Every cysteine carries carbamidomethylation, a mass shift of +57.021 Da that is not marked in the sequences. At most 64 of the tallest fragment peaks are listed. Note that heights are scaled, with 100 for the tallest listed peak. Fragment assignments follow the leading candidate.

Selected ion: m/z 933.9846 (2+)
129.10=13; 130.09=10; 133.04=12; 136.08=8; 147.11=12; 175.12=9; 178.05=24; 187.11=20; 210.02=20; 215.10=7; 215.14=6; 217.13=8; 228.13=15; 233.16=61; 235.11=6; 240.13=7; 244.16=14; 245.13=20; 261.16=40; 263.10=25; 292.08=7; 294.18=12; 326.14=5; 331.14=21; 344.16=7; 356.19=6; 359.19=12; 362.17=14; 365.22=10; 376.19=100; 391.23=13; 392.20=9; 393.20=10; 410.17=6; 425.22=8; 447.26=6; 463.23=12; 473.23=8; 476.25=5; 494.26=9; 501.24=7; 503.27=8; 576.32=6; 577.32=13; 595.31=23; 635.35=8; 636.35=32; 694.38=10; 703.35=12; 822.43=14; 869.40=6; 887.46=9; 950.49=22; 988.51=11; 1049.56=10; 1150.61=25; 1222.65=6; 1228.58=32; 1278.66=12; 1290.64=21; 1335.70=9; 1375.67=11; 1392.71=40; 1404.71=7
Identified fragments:
- 147.11: y1 +K
- 294.18: y2 +F
- 365.22: y3 +A
- 494.26: y4 +E
- 595.31: y5 +T
- 694.38: y6 +V
- 822.43: y7 +Q
- 950.49: y8 +Q
- 1049.56: y9 +V
- 1150.61: y10 +T
- 1278.66: y12 +GA
- 1335.70: y13 +G
- 1392.71: y14 +G
- 261.16: b2 +FL
- 376.19: b3 +D
- 129.10: y1-H2O
- 130.09: y1-NH3
- 476.25: y4-H2O
- 1375.67: y14-NH3
- 233.16: a2
- 187.11: internal DV-CO
- 215.10: internal DV
- 228.13: internal VQ
- 356.19: internal VQQ
Candidates:
1. FLDVGGGATVQQVTEAFK (0.99)
Elemental formula: C84H131N21O27; Theoretical neutral mass: 1865.9523 Da; Error: +1.2 ppm; Bonds covered: 15 of 17; Specificity: one end was not made by the enzyme; Residues whose order the peaks leave open: F1-L2, G7-A8

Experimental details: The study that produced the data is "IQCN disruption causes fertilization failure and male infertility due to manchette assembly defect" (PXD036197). The sample under study is from Mus musculus. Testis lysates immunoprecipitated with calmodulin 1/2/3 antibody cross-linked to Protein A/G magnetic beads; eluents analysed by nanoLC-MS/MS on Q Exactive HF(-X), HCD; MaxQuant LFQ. Enzymatic digestion was performed using trypsin. Instrument for these spectra: Q Exactive HF. Processing: isotope clusters collapsed and converted to charge 1; other peaks left as measured.